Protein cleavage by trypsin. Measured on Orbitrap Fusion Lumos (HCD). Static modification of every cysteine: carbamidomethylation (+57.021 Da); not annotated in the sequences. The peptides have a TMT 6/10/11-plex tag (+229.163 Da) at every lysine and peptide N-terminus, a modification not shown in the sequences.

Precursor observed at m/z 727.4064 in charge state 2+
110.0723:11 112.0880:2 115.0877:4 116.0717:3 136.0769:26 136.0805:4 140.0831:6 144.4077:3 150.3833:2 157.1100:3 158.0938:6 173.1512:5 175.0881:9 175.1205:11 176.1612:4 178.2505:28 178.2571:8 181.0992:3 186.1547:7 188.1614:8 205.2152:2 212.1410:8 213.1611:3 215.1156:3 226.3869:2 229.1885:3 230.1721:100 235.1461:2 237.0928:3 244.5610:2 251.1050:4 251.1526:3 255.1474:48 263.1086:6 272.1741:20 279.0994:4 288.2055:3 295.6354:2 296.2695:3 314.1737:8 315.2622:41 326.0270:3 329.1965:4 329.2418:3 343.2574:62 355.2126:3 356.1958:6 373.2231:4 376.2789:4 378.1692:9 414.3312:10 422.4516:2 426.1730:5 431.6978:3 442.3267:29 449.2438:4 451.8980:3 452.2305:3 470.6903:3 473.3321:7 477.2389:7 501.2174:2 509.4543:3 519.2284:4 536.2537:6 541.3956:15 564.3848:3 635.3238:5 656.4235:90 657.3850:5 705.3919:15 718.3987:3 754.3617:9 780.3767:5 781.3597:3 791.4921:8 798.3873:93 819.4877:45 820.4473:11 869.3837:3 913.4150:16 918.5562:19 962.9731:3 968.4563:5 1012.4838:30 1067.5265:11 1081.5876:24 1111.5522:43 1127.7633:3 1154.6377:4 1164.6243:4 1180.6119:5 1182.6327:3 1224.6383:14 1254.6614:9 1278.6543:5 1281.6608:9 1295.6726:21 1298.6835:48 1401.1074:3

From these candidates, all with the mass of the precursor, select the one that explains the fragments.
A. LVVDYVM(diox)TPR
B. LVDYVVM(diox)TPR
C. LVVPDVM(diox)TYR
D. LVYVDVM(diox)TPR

Result: A, LVVDYVM(diox)TPR. Matching b and y ions: 17 for A, 13 for B, 7 for C and 13 for D.

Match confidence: 0.90
Assignments:
ion	m/z
Imm-R-NH3	112.0880
Imm-Y	136.0769
y1-H2O	157.1100
y1-NH3	158.0938
y1	175.1205
intact tag	230.1721
int DY-CO	251.1050
y2-NH3	255.1474
int VM(diox)	263.1086
y2	272.1741
int DY	279.0994
int VVD	314.1737
a1	315.2622
b1	343.2574
y3-H2O	355.2126
y3-NH3	356.1958
y3	373.2231
int VDY	378.1692
a2	414.3312
int YVM(diox)	426.1730
b2	442.3267
int VVDY	477.2389
y4-NH3	519.2284
y4	536.2537
b3	541.3956
y5	635.3238
b4	656.4235
precursor-H2O++	718.3987
y6-H2O	780.3767
y6-NH3	781.3597
a5	791.4921
y6	798.3873
b5	819.4877
y7	913.4150
b6	918.5562
y8	1012.4838
b7	1081.5876
y9	1111.5522
a8	1154.6377
b8-H2O	1164.6243
b8	1182.6327